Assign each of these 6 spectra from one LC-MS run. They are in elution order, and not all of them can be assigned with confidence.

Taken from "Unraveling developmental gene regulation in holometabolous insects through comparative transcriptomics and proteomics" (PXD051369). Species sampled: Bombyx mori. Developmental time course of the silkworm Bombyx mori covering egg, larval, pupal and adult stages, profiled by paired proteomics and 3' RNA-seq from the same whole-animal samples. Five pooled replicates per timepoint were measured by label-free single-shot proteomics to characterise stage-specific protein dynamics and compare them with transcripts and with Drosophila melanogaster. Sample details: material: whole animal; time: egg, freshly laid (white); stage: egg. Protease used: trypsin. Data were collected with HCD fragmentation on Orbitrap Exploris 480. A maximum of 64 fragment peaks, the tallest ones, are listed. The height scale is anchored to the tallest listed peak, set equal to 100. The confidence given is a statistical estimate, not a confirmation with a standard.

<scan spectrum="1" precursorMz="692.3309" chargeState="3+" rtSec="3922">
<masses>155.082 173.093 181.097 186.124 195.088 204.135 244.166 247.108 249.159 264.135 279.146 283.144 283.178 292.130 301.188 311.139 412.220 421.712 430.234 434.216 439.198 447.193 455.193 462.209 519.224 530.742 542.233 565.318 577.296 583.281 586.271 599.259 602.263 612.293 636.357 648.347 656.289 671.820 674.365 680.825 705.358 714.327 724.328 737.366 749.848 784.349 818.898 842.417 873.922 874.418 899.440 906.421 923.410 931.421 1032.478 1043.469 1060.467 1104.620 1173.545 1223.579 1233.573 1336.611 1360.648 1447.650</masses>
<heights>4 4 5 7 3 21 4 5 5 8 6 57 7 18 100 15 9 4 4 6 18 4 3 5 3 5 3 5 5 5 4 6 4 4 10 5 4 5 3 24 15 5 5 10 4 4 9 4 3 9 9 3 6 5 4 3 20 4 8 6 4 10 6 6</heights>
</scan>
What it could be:
  FYQYIHD[-18.0106]QVGHGAFEPGK	85%
Chemical formula: C98H131N25O26
Fragment annotation:
  155.08 int(PG)
  186.12 y2-H2O
  195.09 int(GH)
  204.14 y2
  264.14 int(YQ-CO)
  283.14 a2
  283.18 y3-H2O
  292.13 int(YQ)
  301.19 y3
  311.14 b2
  412.22 y4-H2O
  421.71 y8²⁺
  430.23 y4
  439.20 b3
  455.19 int(YQY)
  462.21 int(HD[-18.0106]QV)
  577.30 y5
  602.26 b4
  612.29 y12²⁺
  671.82 y13-H2O²⁺
  680.83 y13²⁺
  705.36 y7
  714.33 b12²⁺
  737.37 y14²⁺
  749.85 b13²⁺
  818.90 y15²⁺
  842.42 y8
  873.92 y16-H2O²⁺
  874.42 y16-NH3²⁺
  899.44 y9
  1223.58 y12
  1233.57 b10
  1360.65 y13

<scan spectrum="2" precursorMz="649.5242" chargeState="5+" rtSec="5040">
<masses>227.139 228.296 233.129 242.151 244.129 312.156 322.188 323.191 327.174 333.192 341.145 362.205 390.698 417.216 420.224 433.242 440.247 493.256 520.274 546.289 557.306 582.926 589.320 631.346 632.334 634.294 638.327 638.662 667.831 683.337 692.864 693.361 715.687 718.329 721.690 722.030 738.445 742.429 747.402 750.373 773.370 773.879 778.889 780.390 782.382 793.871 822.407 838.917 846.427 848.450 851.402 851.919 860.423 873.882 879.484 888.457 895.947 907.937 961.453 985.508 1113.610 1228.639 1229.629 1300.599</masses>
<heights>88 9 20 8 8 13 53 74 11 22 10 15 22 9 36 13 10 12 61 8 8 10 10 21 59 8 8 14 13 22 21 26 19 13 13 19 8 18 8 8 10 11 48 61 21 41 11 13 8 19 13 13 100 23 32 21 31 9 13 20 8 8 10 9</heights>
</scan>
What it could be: unassigned

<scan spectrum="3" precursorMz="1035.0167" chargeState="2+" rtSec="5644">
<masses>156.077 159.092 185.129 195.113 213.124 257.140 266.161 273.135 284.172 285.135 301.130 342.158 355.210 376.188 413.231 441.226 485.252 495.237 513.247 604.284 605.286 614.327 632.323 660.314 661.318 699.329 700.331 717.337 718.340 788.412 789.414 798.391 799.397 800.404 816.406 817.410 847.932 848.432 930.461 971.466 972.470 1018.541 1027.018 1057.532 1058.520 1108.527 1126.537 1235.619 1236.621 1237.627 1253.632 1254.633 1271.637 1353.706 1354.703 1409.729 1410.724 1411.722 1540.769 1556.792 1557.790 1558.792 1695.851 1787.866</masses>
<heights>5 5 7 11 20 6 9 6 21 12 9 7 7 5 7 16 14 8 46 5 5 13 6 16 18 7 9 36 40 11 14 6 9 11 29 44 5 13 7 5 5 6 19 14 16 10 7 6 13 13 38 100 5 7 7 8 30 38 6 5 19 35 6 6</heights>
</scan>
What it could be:
  [+42.0106]-VAYHFGVPVGAEWTGTAHK	80%
Fragment annotation:
  159.09 imm W
  185.13 a2
  195.11 b2-H2O
  213.12 b2
  266.16 y2-H2O
  284.17 y2
  342.16 int(HFG)
  355.21 y3
  376.19 b3
  441.23 int(HFGV)
  485.25 a4
  495.24 b4-H2O
  513.25 b4
  614.33 y6
  632.32 a5
  660.31 b5
  699.33 b6-H2O
  717.34 b6
  788.41 a7
  798.39 b7-H2O
  800.40 y7
  816.41 b7
  1235.62 y12-H2O
  1253.63 y12
  1409.73 y14
  1556.79 y15

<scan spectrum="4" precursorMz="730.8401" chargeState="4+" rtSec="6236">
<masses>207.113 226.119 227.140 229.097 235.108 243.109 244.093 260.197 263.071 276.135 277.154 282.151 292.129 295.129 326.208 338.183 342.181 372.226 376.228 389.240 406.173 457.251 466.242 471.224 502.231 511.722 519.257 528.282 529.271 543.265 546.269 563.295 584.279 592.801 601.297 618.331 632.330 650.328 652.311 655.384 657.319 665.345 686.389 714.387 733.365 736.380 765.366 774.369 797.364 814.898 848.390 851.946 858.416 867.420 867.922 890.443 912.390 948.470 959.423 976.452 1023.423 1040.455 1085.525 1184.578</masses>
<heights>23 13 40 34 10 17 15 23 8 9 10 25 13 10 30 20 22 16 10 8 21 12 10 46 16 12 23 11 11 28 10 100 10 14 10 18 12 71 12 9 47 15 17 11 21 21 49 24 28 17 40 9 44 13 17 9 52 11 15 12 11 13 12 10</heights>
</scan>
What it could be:
  [+42.0106]-AIVMAHAPDHVEFSVSFQDM[+15.9949]SPQYR	85%
Chemical formula: C129H190N34O40S2
Fragment annotation:
  207.11 int(FS-CO)
  226.12 int(PQ)
  227.14 b2
  235.11 int(FS)
  244.09 int(QD)
  263.07 int(DM[+15.9949])
  276.14 int(FQ)
  282.15 y4²⁺
  292.13 int(QY)
  326.21 b3
  338.18 y2
  457.25 b4
  466.24 y3
  511.72 y8-H2O²⁺
  528.28 b5
  543.27 b10²⁺
  546.27 y4-NH3
  563.30 y4
  592.80 b11²⁺
  650.33 y5
  657.32 b12²⁺
  665.35 b6
  733.37 y6-CH4SO
  736.38 b7
  765.37 b14-H2O²⁺
  774.37 b14²⁺
  797.36 y6
  814.90 b15-H2O²⁺
  848.39 y7-CH4SO
  858.42 b16-H2O²⁺
  867.42 b16²⁺
  867.92 b16²⁺ isotope
  912.39 y7
  948.47 b9
  976.45 y8-CH4SO
  1023.42 y8-NH3
  1040.46 y8
  1085.53 b10

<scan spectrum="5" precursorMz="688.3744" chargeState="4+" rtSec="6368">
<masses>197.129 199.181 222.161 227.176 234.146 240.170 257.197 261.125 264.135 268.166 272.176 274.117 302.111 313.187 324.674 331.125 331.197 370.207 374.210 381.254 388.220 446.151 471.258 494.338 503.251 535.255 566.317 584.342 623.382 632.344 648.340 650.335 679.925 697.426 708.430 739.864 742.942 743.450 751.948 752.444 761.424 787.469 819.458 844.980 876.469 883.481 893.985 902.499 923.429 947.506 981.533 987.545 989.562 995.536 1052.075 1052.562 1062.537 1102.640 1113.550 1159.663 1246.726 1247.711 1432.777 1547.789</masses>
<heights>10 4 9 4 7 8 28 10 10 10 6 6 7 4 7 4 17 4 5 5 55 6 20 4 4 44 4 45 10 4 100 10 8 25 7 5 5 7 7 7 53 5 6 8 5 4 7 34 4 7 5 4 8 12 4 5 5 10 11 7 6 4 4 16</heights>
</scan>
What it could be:
  KKPVALLMH[+57.0215]GLLGSADDWLLM[+15.9949]GPSK	55%
  KKPVALLM[+57.0215]HGLLGSADDWLLM[+15.9949]GPSK	15%
Fragment annotation, taking the likeliest candidate:
  197.13 int(PV)
  199.18 int(LL-CO)
  227.18 int(LL)
  234.15 y2
  240.17 b2-NH3
  257.20 b2
  261.13 int(LM[+15.9949])
  268.17 int(PVA)
  313.19 y3-H2O
  324.67 y6²⁺
  331.13 int(GSAD)
  331.20 y3
  370.21 y4-H2O
  374.21 int(LLM[+15.9949])
  388.22 y4
  471.26 y5-CH4SO
  494.34 int(PVALL)
  535.26 y5
  584.34 y6-CH4SO
  623.38 b11²⁺
  648.34 y6
  679.93 b12²⁺
  697.43 y7-CH4SO
  708.43 b13²⁺
  742.94 b14-H2O²⁺
  743.45 b14-H2O²⁺ isotope
  751.95 b14²⁺
  752.44 b14²⁺ isotope
  761.42 y7
  787.47 b15²⁺
  844.98 b16²⁺
  893.99 b17-NH3²⁺
  902.50 b17²⁺
  947.51 y8
  995.54 b18²⁺
  1052.08 b19²⁺
  1062.54 y9

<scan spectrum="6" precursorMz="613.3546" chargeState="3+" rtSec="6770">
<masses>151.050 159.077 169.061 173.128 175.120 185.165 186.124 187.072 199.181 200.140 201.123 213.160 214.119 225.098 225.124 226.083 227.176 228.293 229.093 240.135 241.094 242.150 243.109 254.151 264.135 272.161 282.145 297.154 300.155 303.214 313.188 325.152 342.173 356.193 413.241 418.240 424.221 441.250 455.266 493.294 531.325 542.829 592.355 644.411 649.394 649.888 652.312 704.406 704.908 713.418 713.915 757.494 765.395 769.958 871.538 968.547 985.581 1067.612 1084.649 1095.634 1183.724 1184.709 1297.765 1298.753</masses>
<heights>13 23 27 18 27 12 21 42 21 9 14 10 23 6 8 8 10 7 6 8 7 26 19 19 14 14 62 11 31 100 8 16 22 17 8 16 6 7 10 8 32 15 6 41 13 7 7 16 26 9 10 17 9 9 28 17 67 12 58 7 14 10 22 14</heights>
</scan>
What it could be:
  [+42.0106]-GSIIQNVVNNLIIDKR	85%
Chemical formula: C80H140N24O25
Fragment annotation:
  159.08 a2
  169.06 b2-H2O
  173.13 int(SI-CO)
  175.12 y1
  186.12 int(NV-CO)
  187.07 b2
  199.18 int(II-CO)
  201.12 int(SI)
  214.12 int(NV)
  227.18 int(II)
  229.09 int(NN)
  242.15 int(IQ)
  243.11 int(QN)
  272.16 a3
  282.15 b3-H2O
  300.16 b3
  303.21 y2
  313.19 int(NVV)
  356.19 int(IQN)
  413.24 b4
  418.24 y3
  441.25 int(QNVV)
  455.27 int(IQNV)
  493.29 y8²⁺
  531.33 y4
  542.83 y9²⁺
  592.36 y10²⁺
  644.41 y5
  704.41 y12-H2O²⁺
  704.91 y12-NH3²⁺
  713.42 y12²⁺
  713.92 y12²⁺ isotope
  757.49 y6
  769.96 y13²⁺
  871.54 y7
  968.55 y8-NH3
  985.58 y8
  1067.61 y9-NH3
  1084.65 y9
  1183.72 y10
  1297.77 y11